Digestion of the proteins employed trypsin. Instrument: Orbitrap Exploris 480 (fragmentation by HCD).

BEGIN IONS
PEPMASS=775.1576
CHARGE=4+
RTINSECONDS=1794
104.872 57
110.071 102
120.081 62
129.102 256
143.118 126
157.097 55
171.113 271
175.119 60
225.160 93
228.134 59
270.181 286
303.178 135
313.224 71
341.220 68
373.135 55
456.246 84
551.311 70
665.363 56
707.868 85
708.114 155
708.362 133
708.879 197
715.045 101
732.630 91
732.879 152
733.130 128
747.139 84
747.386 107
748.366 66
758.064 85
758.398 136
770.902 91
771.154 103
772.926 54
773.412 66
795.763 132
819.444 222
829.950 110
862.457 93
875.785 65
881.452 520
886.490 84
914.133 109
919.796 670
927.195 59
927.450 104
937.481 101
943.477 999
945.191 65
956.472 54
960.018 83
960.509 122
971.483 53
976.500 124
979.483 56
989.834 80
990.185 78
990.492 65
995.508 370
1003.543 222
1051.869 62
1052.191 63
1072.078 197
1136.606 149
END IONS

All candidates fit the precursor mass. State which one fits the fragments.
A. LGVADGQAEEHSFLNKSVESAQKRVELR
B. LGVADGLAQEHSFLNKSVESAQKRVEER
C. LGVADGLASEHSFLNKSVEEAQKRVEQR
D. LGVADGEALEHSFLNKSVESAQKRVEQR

LGVADGEALEHSFLNKSVESAQKRVEQR, option D.

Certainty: 99%
What each peak is: 175.119: y1, 303.178: y2, 551.311: y9^2, 665.363: y11^2, 708.879: y12^2, 772.926: y13^2, 829.950: y14^2, 886.490: y15^2, 960.018: y16^2, 1003.543: y17^2, 1072.078: y18^2, 715.045: y18^3, 1136.606: y19^2, 758.064: y19^3, 795.763: y20^3, 819.444: y21^3, 862.457: y22^3, 881.452: y23^3, 919.796: y24^3, 943.477: y25^3, 976.500: y26^3, 732.630: y26^4, 995.508: y27^3, 171.113: b2, 270.181: b3, 341.220: b4, 456.246: b5, 990.492: b19-NH3^2, 143.118: a2, 313.224: a4, 770.902: parent-NH3^4, 129.102: internal GV-CO, 157.097: internal GV, 228.134: internal LN, 373.135: internal ADGE, 110.071: immonium H, 120.081: immonium F, 732.879: y26^4 iso1, 733.130: y26^4 iso2, 758.398: y19^3 iso1, 771.154: parent-NH3^4 iso1